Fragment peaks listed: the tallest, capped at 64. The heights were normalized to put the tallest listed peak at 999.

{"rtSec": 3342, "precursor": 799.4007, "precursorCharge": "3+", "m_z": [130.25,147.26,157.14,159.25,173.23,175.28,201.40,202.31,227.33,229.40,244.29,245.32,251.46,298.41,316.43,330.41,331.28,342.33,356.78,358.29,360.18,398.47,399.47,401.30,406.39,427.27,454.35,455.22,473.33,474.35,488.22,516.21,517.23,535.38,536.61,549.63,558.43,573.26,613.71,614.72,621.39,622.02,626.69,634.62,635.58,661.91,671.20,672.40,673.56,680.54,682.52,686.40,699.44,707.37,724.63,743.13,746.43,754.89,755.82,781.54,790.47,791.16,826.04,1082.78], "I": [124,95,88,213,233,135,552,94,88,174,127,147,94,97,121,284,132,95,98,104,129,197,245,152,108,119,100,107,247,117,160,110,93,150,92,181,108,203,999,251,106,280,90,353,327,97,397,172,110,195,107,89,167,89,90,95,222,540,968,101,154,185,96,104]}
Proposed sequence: LDEDLC(cam)AAPAN(deam)GGSVSRPPVTLR
Posterior probability: 85%
Alternatives: none in contention
Error: +0.0 ppm
Matched intensity: 35%
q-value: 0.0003
Source protein: Poly(rC)-binding protein 4 (Pcbp4, P57724)
Residues: 83-105
Taxon: Mus musculus
Precursor neutral mass: 2395.180 Da
Fragment annotation: 175.28 y1 | 682.52 y6 | 613.71 y12++ | 671.20 y13++ | 754.89 y15++ | 790.47 y16++ | 826.04 y17++ | 229.40 b2 | 358.29 b3 | 473.33 b4 | 746.43 b6 | 157.14 y1-H2O | 455.22 b4-H2O | 634.62 b13-H2O++ | 201.40 a2

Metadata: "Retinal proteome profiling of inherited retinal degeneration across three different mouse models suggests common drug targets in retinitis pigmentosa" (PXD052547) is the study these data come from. organism=Mus musculus. The study profiles the retinal proteome of three inherited retinal degeneration mouse models (rd10, RhoP23H/WT and Rpe65 knockout) against age- and sex-matched wild-type mice to find shared disease pathways and drug targets in retinitis pigmentosa. Cohorts were raised at two institutions and measured in three facilities with data-dependent or data-independent acquisition. The runs here are P23H heterozygous retinas from one data-dependent acquisition cohort. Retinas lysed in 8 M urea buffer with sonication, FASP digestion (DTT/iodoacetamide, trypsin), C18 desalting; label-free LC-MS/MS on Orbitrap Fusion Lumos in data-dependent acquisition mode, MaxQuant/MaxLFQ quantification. Recorded for this sample: material: retina; genotype: RhoP23H/WT heterozygous; health: retinitis pigmentosa model (autosomal dominant). The digestion used trypsin. Fragmentation: HCD; instrument: Orbitrap Fusion Lumos. Fragment masses are of low resolution, good to about 0.5 m/z.